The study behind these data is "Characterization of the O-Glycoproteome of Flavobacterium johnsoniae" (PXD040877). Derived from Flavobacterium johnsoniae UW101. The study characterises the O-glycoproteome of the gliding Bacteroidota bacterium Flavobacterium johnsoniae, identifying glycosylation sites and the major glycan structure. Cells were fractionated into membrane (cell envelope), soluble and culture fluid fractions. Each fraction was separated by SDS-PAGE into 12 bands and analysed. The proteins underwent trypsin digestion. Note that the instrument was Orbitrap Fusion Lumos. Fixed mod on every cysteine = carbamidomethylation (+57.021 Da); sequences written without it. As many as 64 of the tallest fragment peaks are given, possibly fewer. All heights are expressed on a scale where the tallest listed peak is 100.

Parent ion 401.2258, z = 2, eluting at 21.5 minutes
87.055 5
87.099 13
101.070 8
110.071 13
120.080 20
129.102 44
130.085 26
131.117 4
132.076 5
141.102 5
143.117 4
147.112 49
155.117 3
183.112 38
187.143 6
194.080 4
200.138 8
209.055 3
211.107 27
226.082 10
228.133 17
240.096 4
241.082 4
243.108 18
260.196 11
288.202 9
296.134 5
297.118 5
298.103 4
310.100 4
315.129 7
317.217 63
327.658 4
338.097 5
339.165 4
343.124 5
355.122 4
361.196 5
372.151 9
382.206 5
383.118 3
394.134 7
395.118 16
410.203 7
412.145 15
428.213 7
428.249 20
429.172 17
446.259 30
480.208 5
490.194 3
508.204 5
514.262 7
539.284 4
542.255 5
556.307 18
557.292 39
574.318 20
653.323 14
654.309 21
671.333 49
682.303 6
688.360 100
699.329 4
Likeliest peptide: LNQEGLK 99%
Mods: none
Chemical formula: C34H60N10O12
Calculated monoisotopic mass: 800.4392 Da
Error: -2.7 ppm
Matched intensity: 67%
Cleavages seen: 6 of 6
Protein match: BatB-like protein (Fjoh_0720, A5FM12)
Position in protein: 256-262
Organism: Flavobacterium johnsoniae
Neutral mass: 800.437 Da
Order not fixed by the main ion series: none
Annotation:
87.055 5 imm N
87.099 13 ?
101.070 8 imm Q
110.071 13 ?
120.080 20 ?
129.102 44 y1-H2O+
130.085 26 y1-NH3+
131.117 4 ?
132.076 5 ?
141.102 5 ?
143.117 4 ?
147.112 49 y1+
155.117 3 ?
183.112 38 ?
187.143 6 ?
194.080 4 ?
200.138 8 a2+
209.055 3 ?
211.107 27 b2-NH3+
226.082 10 ?
228.133 17 b2+
240.096 4 ?
241.082 4 ?
243.108 18 internal NQ
260.196 11 y2+
288.202 9 ?
296.134 5 ?
297.118 5 internal QEG-H2O
298.103 4 ?
310.100 4 ?
315.129 7 internal QEG
317.217 63 y3+
327.658 4 ?
338.097 5 ?
339.165 4 b3-NH3+
343.124 5 ?
355.122 4 ?
361.196 5 ?
372.151 9 internal NQE
382.206 5 ?
383.118 3 ?
394.134 7 ?
395.118 16 ?
410.203 7 ?
412.145 15 ?
428.213 7 internal QEGL
428.249 20 y4-H2O+
429.172 17 internal NQEG
446.259 30 y4+
480.208 5 ?
490.194 3 ?
508.204 5 ?
514.262 7 a5+
539.284 4 ?
542.255 5 b5+
556.307 18 y5-H2O+
557.292 39 y5-NH3+
574.318 20 y5+
653.323 14 ?
654.309 21 ?
671.333 49 y6-NH3+
682.303 6 ?
688.360 100 y6+
699.329 4 ?